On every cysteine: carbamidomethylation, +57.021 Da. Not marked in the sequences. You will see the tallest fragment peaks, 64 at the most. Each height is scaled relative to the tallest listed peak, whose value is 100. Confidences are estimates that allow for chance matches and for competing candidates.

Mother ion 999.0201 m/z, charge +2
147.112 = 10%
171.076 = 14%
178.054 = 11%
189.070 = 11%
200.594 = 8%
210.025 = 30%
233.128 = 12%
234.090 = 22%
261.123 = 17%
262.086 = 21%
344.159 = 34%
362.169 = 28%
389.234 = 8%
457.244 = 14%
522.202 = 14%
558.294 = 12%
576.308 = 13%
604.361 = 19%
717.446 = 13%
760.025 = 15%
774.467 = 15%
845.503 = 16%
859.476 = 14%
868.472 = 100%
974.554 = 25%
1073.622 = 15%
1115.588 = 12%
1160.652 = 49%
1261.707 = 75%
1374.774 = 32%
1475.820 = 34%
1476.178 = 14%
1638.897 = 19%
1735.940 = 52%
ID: CTPYTLTSVEAGISKLEK (confidence 99%)
Formula: C87H145N21O30S
Mass error: +3.5 ppm
Matched intensity: 82%
Bond coverage: 14 of 17
Matched peaks: [(147.112, "y1"), (233.128, "internal PY-CO"), (234.090, "a2"), (261.123, "internal PY"), (262.086, "b2"), (344.159, "internal TPY-H2O"), (362.169, "internal TPY"), (389.234, "y3"), (522.202, "b4"), (576.308, "internal PYTLT"), (604.361, "y5"), (717.446, "y6"), (774.467, "y7"), (845.503, "y8"), (859.476, "y16-H2O(2+)"), (868.472, "y16(2+)"), (974.554, "y9"), (1073.622, "y10"), (1160.652, "y11"), (1261.707, "y12"), (1374.774, "y13"), (1475.820, "y14"), (1638.897, "y15"), (1735.940, "y16")]

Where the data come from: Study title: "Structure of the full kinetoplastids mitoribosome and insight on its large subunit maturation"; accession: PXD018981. The study's record names Leishmania tarentolae and Trypanosoma cruzi cruzi. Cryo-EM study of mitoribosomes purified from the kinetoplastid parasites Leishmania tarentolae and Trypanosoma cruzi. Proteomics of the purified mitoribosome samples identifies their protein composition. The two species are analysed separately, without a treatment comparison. The data come from Q Exactive.